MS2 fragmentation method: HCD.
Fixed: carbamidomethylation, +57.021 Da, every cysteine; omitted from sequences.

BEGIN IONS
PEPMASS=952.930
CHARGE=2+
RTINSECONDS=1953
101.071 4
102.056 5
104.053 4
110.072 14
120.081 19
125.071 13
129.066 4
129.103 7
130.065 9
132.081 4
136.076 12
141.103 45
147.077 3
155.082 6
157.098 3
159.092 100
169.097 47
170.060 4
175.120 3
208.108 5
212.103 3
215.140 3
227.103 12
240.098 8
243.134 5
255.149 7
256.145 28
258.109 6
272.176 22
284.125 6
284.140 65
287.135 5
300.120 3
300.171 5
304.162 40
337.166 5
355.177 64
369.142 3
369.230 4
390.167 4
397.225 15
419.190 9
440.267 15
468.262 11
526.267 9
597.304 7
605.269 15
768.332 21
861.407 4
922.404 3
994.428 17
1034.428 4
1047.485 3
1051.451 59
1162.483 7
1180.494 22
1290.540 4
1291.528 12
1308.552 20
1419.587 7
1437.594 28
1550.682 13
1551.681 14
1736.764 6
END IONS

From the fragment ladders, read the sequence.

The precursor ion at m/z 952.930 carries charge 2+, so its neutral mass is 1903.845 Da.

From the C-terminus, the y series, with water plus one proton (19.018) as its origin:
y2 304.162: +285.144 = maybe E + R, or V + W; order not shown
y3 419.190: +115.028 = D
y4 605.269: +186.079 = W
y5 768.332: +163.063 = Y
y7 994.428: +226.096 = maybe E + P; order not shown
y8 1051.451: +57.023 = G
y9 1180.494: +129.043 = E
y10 1308.552: +128.058 = Q
y11 1437.594: +129.042 = E
y12 1550.682: +113.088 = L/I
y13 1736.764: +186.082 = W
Subtracting the last y ion from MH+: 168.09 = maybe A + P; order not shown

The b series is read from the N-terminus and starts from a proton (1.007):
b2 169.097: +168.090 = maybe A + P; order not shown
b3 355.177: +186.080 = W
b4 468.262: +113.085 = L/I
b5 597.304: +129.042 = E

Combined: [gap 168.090]WLEQEG[gap 226.096]YWD[gap 285.144]. These steps give only the mass of each gap. Read L as L or I.

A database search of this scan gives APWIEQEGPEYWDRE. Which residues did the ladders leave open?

Gap 168.090 -> AP (168.090)
Gap 226.096 -> PE (226.095)
Gap 285.144 -> RE (285.144)
Its calculated mass is 1903.838 Da, and the precursor gives 1903.845.

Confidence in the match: confident, 99%
Explained peaks: imm. Q at 101.07 | imm. E at 102.06 | imm. Y at 136.08 | a(2) at 141.10 | internal GP at 155.08 | imm. W at 159.09 | b(2) at 169.10 | internal IE-CO at 215.14 | internal PE at 227.10 | internal EQ-H2O at 240.10 | internal IE at 243.13 | internal PW-CO at 256.15 | internal EQ at 258.11 | internal WI-CO at 272.18 | internal EGP at 284.13 | internal PW at 284.14 | y(2)-NH3 at 287.14 | internal WI at 300.17 | y(2) at 304.16 | b(3)-H2O at 337.17 | b(3) at 355.18 | internal PEY at 390.17 | internal PWI at 397.23 | y(3) at 419.19 | a(4) at 440.27 | b(4) at 468.26 | internal PWIE at 526.27 | b(5) at 597.30 | y(4) at 605.27 | y(5) at 768.33 | y(7) at 994.43 | y(8)-NH3 at 1034.43 | y(8) at 1051.45 | y(9)-H2O at 1162.48 | y(9) at 1180.49 | y(10)-H2O at 1290.54 | y(10)-NH3 at 1291.53 | y(10) at 1308.55 | y(11)-H2O at 1419.59 | y(11) at 1437.59 | y(12) at 1550.68 | y(12)+i at 1551.68 | y(13) at 1736.76